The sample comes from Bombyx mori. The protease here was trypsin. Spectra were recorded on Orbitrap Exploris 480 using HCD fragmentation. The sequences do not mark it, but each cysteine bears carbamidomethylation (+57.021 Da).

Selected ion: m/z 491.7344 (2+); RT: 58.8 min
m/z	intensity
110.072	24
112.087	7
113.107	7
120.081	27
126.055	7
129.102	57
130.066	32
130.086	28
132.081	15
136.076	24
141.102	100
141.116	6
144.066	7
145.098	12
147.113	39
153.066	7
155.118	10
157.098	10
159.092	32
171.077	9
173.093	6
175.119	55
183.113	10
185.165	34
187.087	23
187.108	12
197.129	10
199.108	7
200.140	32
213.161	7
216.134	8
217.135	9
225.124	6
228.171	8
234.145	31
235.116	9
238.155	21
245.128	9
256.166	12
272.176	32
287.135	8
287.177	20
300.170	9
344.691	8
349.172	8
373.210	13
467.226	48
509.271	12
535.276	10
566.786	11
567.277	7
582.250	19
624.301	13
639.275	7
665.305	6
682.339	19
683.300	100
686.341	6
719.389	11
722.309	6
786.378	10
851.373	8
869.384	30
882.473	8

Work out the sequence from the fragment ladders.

The precursor at m/z 491.7344, charge 2+, has a neutral mass of 981.454 Da.

y ladder from the C-terminus, baseline water + proton = 19.018:
y1 175.119: +156.101 = R
y3 467.226: +292.107 = a gap that fits E + Y (order open)
y4 582.250: +115.024 = D
y5 683.300: +101.050 = T
y6 869.384: +186.084 = W
Last y ion to whole peptide (MH+): 113.08 = L/I

Putting the steps together: LWTD{292.107}R. This is not a full sequence. Any L could be I.

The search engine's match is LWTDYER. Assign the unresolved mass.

YE weighs 292.106, for the gap of 292.107.
Calculated mass 981.456 Da; observed 981.454 Da.

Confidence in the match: 99%
Assignments: imm R-NH3 112.087, imm Y 136.076, imm W 159.092, y1 175.119, a2 272.176, y2-NH3 287.135, b2 300.170, y3 467.226, y4 582.250, y5 683.300, y6-H2O 851.373, y6 869.384